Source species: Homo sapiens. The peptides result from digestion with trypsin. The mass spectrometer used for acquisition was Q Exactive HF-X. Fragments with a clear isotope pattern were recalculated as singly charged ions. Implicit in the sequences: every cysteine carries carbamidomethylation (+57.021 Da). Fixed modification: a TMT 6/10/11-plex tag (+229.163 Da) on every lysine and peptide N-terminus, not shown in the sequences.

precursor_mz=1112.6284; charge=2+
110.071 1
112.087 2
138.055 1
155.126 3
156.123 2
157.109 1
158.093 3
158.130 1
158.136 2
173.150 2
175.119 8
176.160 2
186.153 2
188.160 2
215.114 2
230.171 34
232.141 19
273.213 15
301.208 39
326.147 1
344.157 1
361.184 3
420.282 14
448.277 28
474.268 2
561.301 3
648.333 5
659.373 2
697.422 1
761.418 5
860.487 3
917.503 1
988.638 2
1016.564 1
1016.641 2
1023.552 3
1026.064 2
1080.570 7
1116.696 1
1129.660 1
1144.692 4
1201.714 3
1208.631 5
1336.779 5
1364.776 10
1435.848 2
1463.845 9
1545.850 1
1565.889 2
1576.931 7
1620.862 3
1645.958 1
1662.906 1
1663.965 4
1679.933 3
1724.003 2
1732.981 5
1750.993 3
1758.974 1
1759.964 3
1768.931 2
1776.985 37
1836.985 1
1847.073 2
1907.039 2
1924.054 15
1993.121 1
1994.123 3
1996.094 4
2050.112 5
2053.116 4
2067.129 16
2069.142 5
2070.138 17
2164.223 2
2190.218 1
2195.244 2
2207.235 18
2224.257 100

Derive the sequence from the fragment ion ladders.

Given a precursor m/z of 1112.6284 and a charge of 2+, the neutral mass equals 2223.242 Da.

The y ladder begins at 19.018 (water plus a proton) and is read from the C-terminus:
y1 175.119: +156.101 = R
y2 232.141: +57.022 = G
y3 361.184: +129.043 = E
y4 474.268: +113.084 = L/I
y5 561.301: +87.033 = S
y6 648.333: +87.032 = S
y7 761.418: +113.085 = L/I
y8 860.487: +99.069 = V
y9 1023.552: +163.065 = Y
y10 1080.570: +57.018 = G
y11 1208.631: +128.061 = Q
y12 1565.889: +357.258 = K(+229.16)
y13 1679.933: +114.044 = N
y14 1776.985: +97.052 = P
y15 1924.054: +147.069 = F
Whole peptide (MH+) minus the last y ion: 300.20 = A with the terminal +229.16

The b ladder begins at 1.007 (a proton) and is read from the N-terminus:
b1 301.208: +300.201 = A with the terminal +229.16
b2 448.277: +147.069 = F
b4 659.373: +211.096 = a gap, perhaps N + P
b5 1016.641: +357.268 = K(+229.16)
b6 1144.692: +128.051 = Q
b7 1201.714: +57.022 = G
b8 1364.776: +163.062 = Y
b9 1463.845: +99.069 = V
b10 1576.931: +113.086 = L/I
b11 1663.965: +87.034 = S
b12 1750.993: +87.028 = S
b14 1993.121: +242.128 = a gap, perhaps E + L/I
The last b ion falls 213.12 short of MH+ minus water, which corresponds to a gap, perhaps G + R, or N + V

Match: AFPNKQGYVLSSIEGR, calculated mass 2223.242 Da. The masses do not tell L from I, so that choice is not read from the ladders.

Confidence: 0.99
Fragment annotation: imm(R-NH3) = 112.087, y1-H2O = 157.109, y1-NH3 = 158.093, y1 = 175.119, y2-NH3 = 215.114, cleaved tag = 230.171, y2 = 232.141, a1 = 273.213, b1 = 301.208, y3-NH3 = 344.157, y3 = 361.184, a2 = 420.282, b2 = 448.277, y4 = 474.268, y5 = 561.301, y6 = 648.333, b4 = 659.373, int(PNKQ) = 697.422, y7 = 761.418, y8 = 860.487, int(PNKQGY) = 917.503, a5 = 988.638, b15-H2O^2 = 1016.564, b5 = 1016.641, y9 = 1023.552, y10 = 1080.570, a6 = 1116.696, b6 = 1144.692, b7 = 1201.714, y11 = 1208.631, a8 = 1336.779, b8 = 1364.776, a9 = 1435.848, b9 = 1463.845, y12 = 1565.889, b10 = 1576.931, b11-H2O = 1645.958, y13-NH3 = 1662.906, b11 = 1663.965, y13 = 1679.933, b12-H2O = 1732.981, b12 = 1750.993, y14-H2O = 1758.974, y14-NH3 = 1759.964, y14 = 1776.985, y15-NH3 = 1907.039, y15 = 1924.054, b14 = 1993.121, parent = 2224.257